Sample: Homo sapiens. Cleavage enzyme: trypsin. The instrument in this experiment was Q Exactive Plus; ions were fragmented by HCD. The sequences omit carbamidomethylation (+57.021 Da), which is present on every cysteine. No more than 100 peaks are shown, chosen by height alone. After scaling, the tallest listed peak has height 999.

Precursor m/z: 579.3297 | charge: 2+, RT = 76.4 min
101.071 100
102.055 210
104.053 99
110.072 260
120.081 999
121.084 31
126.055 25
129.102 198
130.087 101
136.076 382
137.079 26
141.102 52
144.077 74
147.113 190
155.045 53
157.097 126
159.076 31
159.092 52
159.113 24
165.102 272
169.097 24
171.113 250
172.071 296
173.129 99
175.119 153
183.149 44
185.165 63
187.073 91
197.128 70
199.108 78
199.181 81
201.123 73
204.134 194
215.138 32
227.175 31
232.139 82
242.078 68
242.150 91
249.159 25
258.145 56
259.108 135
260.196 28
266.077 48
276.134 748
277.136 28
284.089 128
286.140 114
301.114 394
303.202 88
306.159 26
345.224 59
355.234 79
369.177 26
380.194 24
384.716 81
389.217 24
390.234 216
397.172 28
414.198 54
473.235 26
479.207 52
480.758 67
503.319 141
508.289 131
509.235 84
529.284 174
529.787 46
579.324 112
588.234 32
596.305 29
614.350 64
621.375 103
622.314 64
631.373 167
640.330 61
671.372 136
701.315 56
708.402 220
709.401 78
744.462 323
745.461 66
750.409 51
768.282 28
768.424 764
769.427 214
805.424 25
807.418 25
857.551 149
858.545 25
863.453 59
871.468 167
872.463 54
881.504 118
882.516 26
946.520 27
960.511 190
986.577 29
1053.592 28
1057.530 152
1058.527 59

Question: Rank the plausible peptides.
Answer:
1) NGEILQISVGK 99%

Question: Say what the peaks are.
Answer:
- 101.071: Q immonium
- 102.055: E immonium
- 129.102: y1-H2O
- 130.087: y1-NH3
- 144.077: a2
- 147.113: y1
- 155.045: b2-NH3
- 172.071: b2
- 204.134: y2
- 284.089: b3-NH3
- 301.114: b3
- 303.202: y3
- 355.234: ILQ internal
- 390.234: y4
- 397.172: b4-NH3
- 414.198: b4
- 503.319: y5
- 614.350: y6-NH3
- 631.373: y6
- 744.462: y7
- 745.461: y7 M+1
- 750.409: b7-H2O
- 768.424: b7
- 769.427: b7 M+1
- 857.551: y8
- 986.577: y9

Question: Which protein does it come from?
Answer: Thioredoxin-related transmembrane protein 4 (TMX4, Q9H1E5), residues 80 to 90.